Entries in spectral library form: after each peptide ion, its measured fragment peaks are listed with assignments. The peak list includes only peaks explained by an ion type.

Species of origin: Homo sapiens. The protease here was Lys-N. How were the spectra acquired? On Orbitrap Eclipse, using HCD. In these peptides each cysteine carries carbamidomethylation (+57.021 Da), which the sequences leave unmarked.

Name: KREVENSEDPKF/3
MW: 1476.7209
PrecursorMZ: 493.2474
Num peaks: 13
120.08 38 immonium F
166.09 26 y(1)
294.18 35 y(2)
391.23 92 y(3)
422.22 22 b(7) 2+
478.23 19 b(8)-NH3 2+
535.25 24 b(9)-H2O 2+
535.75 35 b(9)-NH3 2+
544.26 100 b(9) 2+
592.79 22 b(10) 2+
642.36 20 b(5)
756.40 28 b(6)
1087.52 24 b(9)
Match confidence: 0.99

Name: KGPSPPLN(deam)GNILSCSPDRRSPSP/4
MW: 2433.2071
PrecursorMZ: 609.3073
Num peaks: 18
350.20 8 y(6) 2+
352.20 8 b(4)-H2O
370.21 10 b(4)
467.26 26 b(5)
579.76 10 y(10) 2+
623.28 65 y(11) 2+
670.82 8 y(12)-H2O 2+
677.40 18 b(7)
679.83 100 y(12) 2+
683.34 7 b(19) 3+
736.37 18 y(13) 2+
793.39 13 y(14) 2+
813.39 10 y(15)-NH3 2+
821.90 13 y(15) 2+
849.45 19 b(9)
870.90 16 y(16)-NH3 2+
879.41 27 y(16) 2+
963.47 25 b(10)
Match confidence: 0.98